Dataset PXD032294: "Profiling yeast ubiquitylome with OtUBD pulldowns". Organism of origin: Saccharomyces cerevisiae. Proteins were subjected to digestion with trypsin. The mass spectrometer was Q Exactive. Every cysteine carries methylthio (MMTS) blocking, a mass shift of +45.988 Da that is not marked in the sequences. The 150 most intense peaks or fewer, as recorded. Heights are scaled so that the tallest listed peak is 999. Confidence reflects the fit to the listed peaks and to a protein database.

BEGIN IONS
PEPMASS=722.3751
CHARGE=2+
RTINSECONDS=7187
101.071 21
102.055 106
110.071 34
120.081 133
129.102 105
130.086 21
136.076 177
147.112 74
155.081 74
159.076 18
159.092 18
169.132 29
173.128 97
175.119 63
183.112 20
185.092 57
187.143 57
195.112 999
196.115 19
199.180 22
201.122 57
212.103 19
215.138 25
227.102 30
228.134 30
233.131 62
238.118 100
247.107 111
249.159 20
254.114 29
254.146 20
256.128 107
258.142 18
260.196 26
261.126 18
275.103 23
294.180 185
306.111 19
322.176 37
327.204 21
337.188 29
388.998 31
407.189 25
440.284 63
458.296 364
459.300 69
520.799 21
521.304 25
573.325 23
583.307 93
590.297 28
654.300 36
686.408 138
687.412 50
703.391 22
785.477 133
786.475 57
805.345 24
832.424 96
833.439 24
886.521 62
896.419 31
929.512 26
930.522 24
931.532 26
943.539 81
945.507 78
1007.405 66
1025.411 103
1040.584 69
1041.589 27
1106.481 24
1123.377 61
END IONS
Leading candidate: (pyro)-QYEPGTVLDPTLK, 0.99
PTMs: cyclisation to pyroglutamate on the N-terminus
Elemental formula: C66H102N14O22
Calculated monoisotopic mass: 1442.7293 Da
Error: +4.4 ppm
Intensity explained: 42%
Cleavages seen: 10 of 12
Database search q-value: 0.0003
Neutral mass: 1442.736 Da
Order not fixed by the main ion series: Q1-Y2, P10-T11
Fragment ions: 101.071 = imm Q; 102.055 = imm E; 129.102 = y1-H2O; 130.086 = y1-NH3; 136.076 = imm Y; 147.112 = y1; 238.118 = internal PGT-H2O; 247.107 = a2; 256.128 = internal PGT; 258.142 = internal GTV; 260.196 = y2; 275.103 = b2; 440.284 = y4-H2O; 458.296 = y4; 459.300 = y4 isotope; 520.799 = y10^2+; 521.304 = y10^2+ isotope; 573.325 = y5; 583.307 = internal PGTVLD; 686.408 = y6; 687.412 = y6 isotope; 785.477 = y7; 786.475 = y7 isotope; 886.521 = y8; 943.539 = y9; 1040.584 = y10; 1041.589 = y10 isotope